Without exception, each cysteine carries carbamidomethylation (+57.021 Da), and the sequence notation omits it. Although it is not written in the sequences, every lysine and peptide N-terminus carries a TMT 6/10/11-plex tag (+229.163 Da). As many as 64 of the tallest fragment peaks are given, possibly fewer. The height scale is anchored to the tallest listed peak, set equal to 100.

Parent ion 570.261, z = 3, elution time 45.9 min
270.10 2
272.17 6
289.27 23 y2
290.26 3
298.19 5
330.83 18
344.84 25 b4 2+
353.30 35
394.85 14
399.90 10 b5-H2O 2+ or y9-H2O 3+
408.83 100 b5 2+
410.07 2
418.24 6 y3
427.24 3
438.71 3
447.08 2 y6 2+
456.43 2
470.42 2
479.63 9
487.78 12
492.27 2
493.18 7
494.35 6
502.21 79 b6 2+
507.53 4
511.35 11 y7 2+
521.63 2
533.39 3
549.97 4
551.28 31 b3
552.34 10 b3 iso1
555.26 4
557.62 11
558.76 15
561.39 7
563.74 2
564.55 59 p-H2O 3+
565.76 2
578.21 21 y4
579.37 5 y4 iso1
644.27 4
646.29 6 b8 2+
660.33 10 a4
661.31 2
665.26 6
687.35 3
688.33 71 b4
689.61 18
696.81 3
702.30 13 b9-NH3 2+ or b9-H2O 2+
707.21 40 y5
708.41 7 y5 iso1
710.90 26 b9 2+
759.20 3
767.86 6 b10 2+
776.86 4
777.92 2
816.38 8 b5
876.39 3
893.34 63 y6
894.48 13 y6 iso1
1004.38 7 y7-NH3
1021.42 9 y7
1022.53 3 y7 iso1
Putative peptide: YTGHQWECENR
Confidence: almost certain
Monoisotopic mass: 1707.7626 Da; Intensity explained: 74%; Taxon: Paratrimastix pyriformis

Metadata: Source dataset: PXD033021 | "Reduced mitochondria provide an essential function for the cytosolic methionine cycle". Sample organism: Paratrimastix pyriformis. Peptides were produced with trypsin as the protease. Instrument = Orbitrap Fusion; fragmentation = CID. MS2 resolution: low (0.5 m/z tolerance).